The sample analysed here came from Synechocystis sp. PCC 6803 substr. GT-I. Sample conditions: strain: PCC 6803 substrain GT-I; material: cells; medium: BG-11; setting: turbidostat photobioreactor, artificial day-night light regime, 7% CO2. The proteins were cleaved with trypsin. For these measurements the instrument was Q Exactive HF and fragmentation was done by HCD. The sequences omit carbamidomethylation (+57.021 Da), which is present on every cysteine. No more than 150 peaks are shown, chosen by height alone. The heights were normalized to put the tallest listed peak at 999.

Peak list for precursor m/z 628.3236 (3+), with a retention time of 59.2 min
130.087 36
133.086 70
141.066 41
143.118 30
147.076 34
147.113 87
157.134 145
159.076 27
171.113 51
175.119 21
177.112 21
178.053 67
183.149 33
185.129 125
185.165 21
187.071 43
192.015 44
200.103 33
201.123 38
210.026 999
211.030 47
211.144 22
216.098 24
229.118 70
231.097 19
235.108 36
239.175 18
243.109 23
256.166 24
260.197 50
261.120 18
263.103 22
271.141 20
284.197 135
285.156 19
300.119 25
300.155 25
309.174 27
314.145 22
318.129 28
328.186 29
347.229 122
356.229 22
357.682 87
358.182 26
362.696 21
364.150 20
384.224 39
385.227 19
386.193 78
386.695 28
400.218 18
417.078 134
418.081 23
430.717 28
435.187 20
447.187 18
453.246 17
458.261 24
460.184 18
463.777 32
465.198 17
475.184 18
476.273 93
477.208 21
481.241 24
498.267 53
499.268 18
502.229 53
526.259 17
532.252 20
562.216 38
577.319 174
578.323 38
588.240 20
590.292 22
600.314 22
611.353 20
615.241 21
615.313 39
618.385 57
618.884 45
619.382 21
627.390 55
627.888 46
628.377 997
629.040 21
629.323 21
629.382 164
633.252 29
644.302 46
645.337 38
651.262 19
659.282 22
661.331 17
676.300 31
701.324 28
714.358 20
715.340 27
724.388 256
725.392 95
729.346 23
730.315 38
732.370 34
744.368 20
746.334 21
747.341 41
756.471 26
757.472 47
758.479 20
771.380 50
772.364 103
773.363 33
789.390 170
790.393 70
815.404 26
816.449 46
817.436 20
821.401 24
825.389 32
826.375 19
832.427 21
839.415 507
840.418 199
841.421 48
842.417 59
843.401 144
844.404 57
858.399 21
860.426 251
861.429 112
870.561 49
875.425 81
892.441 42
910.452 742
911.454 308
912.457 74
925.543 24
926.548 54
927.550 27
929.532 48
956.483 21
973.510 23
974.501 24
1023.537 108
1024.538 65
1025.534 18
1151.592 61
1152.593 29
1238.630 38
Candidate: LAAQNFSGAIADFTESIK
Estimated probability: 99%
Elemental formula: C84H131N21O28
Calculated mass: 1881.9472 Da
Precursor error: +0.9 ppm
Bond coverage: 16 of 17
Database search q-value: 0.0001
From protein: Mitochondrial outer membrane 72K protein (mom72, P72802)
Species: Synechocystis sp.
Neutral mass: 1881.949 Da
Order not fixed by the main ion series: L1-A2
Fragment ions: 147.113 (y1+ +K), 260.197 (y2+ +I), 347.229 (y3+ +S), 476.273 (y4+ +E), 577.319 (y5+ +T), 724.388 (y6+ +F), 362.696 (y6++), 839.415 (y7+ +D), 910.452 (y8+ +A), 1023.537 (y9+ +I), 1151.592 (y11+ +GA), 1238.630 (y12+ +S), 185.129 (b2+ +LA), 256.166 (b3+ +A), 384.224 (b4+ +Q), 498.267 (b5+ +N), 645.337 (b6+ +F), 732.370 (b7+ +S), 789.390 (b8+ +G), 860.426 (b9+ +A), 973.510 (b10+ +I), 130.087 (y1-NH3+), 458.261 (y4-H2O+), 821.401 (y7-H2O+), 892.441 (y8-H2O+), 481.241 (b5-NH3+), 714.358 (b7-H2O+), 715.340 (b7-NH3+), 771.380 (b8-H2O+), 772.364 (b8-NH3+), 842.417 (b9-H2O+), 843.401 (b9-NH3+), 956.483 (b10-NH3+), 157.134 (a2+), 356.229 (a4+), 832.427 (a9+), 159.076 (internal-AD-CO), 187.071 (internal-AD), 200.103 (internal-AQ), 201.123 (internal-SI), 216.098 (internal-SGA), 231.097 (internal-TE), 235.108 (internal-FS), 243.109 (internal-QN), 263.103 (internal-DF), 271.141 (internal-AAQ), 300.119 (internal-TES-H2O), 300.155 (internal-IAD), 314.145 (internal-AQN), 318.129 (internal-TES), 364.150 (internal-DFT), 435.187 (internal-ADFT), 465.198 (internal-FTES), 477.208 (internal-QNFS), 385.227 (b4+ M+1), 499.268 (b5+ M+1), 578.323 (y5+ M+1), 725.392 (y6+ M+1), 773.363 (b8-NH3+ M+1), 790.393 (b8+ M+1), 840.418 (y7+ M+1), 841.421 (y7+ M+2), 844.404 (b9-NH3+ M+1), 861.429 (b9+ M+1), 911.454 (y8+ M+1), 912.457 (y8+ M+2), 1024.538 (y9+ M+1), 1025.534 (y9+ M+2), 1152.593 (y11+ M+1)